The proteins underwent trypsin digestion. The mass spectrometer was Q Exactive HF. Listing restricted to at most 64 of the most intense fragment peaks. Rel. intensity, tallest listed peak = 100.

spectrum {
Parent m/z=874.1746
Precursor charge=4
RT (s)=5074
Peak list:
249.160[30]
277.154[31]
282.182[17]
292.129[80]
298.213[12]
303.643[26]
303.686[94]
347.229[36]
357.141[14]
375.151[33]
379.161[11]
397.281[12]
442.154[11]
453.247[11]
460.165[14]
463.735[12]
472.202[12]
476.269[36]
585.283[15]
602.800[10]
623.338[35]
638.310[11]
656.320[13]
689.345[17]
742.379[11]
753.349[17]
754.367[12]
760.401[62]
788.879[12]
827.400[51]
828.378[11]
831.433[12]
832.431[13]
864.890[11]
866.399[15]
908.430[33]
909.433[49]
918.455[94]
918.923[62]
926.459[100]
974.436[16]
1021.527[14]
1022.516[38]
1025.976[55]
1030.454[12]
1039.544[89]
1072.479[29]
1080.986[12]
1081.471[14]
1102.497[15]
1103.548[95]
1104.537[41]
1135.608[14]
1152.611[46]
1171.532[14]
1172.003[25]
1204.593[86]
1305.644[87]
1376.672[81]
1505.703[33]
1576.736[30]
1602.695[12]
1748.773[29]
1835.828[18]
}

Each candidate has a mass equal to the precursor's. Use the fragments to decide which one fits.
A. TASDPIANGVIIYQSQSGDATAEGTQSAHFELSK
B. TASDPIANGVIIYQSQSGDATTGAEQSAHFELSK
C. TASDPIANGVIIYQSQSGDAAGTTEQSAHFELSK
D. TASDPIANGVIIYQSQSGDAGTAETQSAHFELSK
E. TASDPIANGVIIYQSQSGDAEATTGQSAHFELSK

Answer: E, TASDPIANGVIIYQSQSGDAEATTGQSAHFELSK. Per candidate, the matched b and y ions number 22 for A, 20 for B, 21 for C, 20 for D and 25 for E.

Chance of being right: 0.99
Peak assignments: 347.229 = y3, 476.269 = y4, 623.338 = y5, 760.401 = y6, 831.433 = y7, 918.455 = y8, 1103.548 = y10, 1204.593 = y11, 602.800 = y11^2+, 1305.644 = y12, 1376.672 = y13, 1505.703 = y14, 1576.736 = y15, 788.879 = y15^2+, 1835.828 = y18, 1025.976 = y20^2+, 1171.532 = y22^2+, 375.151 = b4, 472.202 = b5, 585.283 = b6, 656.320 = b7, 827.400 = b9, 926.459 = b10, 1039.544 = b11, 1152.611 = b12, 742.379 = y6-18, 866.399 = y17-17^2+, 1080.986 = y21-18^2+, 1081.471 = y21-17^2+, 357.141 = b4-18, 638.310 = b7-18, 753.349 = b8-17, 908.430 = b10-18, 909.433 = b10-17, 1021.527 = b11-18, 1022.516 = b11-17, 1135.608 = b12-17, 249.160 = int. IY-28, 277.154 = int. IY, 282.182 = int. PIA, 292.129 = int. YQ, 379.161 = int. YQS, 453.247 = int. PIANG, 832.431 = y7 isotope